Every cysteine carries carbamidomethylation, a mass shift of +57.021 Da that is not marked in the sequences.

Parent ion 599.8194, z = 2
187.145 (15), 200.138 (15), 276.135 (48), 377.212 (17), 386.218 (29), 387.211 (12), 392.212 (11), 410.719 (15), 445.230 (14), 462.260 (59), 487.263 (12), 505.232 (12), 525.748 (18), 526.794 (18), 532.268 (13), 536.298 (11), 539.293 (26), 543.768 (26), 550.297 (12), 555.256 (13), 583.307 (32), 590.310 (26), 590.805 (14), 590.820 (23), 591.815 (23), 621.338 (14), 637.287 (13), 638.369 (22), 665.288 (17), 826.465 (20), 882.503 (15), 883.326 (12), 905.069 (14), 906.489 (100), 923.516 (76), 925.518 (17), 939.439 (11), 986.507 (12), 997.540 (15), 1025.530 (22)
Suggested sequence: FQPGNLRPNR
How sure: 90%
Calculated mass: 1197.6367 Da
Precursor mass error: -10.4 ppm
Matched intensity: 42%
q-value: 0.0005
Protein: E3 ubiquitin-protein ligase TRIM22 (TRIM22, Q8IYM9)
Species: Homo sapiens
Observed mass: 1197.624 Da
Labelled peaks: 906.489 y8-NH3; 923.516 y8; 462.260 y8++; 276.135 b2; 386.218 y3; 590.820 parent-H2O++; 638.369 y5-NH3; 826.465 y7

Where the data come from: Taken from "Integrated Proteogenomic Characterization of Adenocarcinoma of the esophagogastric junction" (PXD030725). In terms of species, the sample is from Homo sapiens. The sample: material: esophagogastric junction tissue. Proteolysis was carried out with trypsin. For these measurements the instrument was autoflex.